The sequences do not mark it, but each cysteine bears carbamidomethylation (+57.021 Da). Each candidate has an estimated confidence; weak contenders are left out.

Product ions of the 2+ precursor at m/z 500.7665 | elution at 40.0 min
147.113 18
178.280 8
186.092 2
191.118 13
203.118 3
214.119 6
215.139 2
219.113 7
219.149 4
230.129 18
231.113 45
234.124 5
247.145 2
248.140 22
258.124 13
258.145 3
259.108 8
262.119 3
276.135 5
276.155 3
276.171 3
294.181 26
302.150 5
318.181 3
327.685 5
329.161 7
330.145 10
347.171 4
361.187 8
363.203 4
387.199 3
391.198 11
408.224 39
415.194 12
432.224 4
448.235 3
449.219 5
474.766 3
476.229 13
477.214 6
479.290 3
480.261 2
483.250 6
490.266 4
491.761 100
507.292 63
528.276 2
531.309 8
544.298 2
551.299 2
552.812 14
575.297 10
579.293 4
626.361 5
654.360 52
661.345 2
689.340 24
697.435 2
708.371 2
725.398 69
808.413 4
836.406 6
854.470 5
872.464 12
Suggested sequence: QFAFVNFK, probability 0.99
Mods: none
Calculated mass: 999.5178 Da
Precursor error: +0.6 ppm
Cleavages seen: 7 of 7
Neutral mass: 999.518 Da
Fragment ions: 147.113 y1, 191.118 FA-CO internal, 214.119 VN internal, 219.113 FA internal, 219.149 FV-CO internal, 234.124 NF-CO internal, 247.145 FV internal, 248.140 a2, 258.124 b2-H2O, 259.108 b2-NH3, 262.119 NF internal, 276.135 b2, 276.171 y2-H2O, 294.181 y2, 318.181 AFV internal, 327.685 y5 2+, 329.161 b3-H2O, 330.145 b3-NH3, 347.171 b3, 361.187 FVN internal, 363.203 y6 2+, 391.198 y3-NH3, 408.224 y3, 432.224 AFVN internal, 476.229 b4-H2O, 477.214 b4-NH3, 490.266 y4-NH3, 491.761 precursor-H2O 2+, 507.292 y4, 575.297 b5-H2O, 654.360 y5, 689.340 b6-H2O, 708.371 y6-NH3, 725.398 y6, 836.406 b7-H2O, 872.464 y7

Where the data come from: The study's record names Homo sapiens and Mus musculus. Sample details: genotype: JMJD5 catalytically dead mutant. The protease here was trypsin. Spectra were acquired by HCD fragmentation; the instrument was Orbitrap Fusion Lumos.